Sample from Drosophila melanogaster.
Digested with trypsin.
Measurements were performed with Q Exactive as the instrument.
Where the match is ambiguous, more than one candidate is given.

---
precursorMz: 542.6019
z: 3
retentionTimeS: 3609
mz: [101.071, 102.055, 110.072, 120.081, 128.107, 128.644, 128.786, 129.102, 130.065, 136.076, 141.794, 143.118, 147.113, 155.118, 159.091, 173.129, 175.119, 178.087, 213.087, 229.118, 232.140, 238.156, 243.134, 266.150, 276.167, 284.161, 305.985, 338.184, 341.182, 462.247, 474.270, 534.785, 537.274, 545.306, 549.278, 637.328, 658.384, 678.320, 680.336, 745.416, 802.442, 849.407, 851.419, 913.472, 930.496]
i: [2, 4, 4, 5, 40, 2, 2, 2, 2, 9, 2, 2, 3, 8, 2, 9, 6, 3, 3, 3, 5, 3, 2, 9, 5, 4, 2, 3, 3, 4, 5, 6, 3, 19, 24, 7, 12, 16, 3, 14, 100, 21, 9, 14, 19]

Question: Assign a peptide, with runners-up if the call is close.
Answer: LELHGSPDVESWTR, confident

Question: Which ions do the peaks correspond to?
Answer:
- 549.278: y4
- 849.407: b8
- 678.320: y5
- 637.328: b6
- 175.119: y1
- 276.167: y2
- 102.055: imm(E)
- 462.247: y3
- 110.072: imm(H)
- 243.134: b2
- 159.091: imm(W)

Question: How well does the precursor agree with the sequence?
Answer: The expected m/z is 542.6021, making the error -0.4 ppm.

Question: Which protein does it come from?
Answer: Cytosol aminopeptidase (S-Lap3, Q961W5), residues 189 to 202.

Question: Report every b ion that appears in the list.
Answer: b2, b6 and b8.

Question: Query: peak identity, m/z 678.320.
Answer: The peak at m/z 678.320 belongs to y5, i.e. the last 5 residues (ESWTR), charge 1+.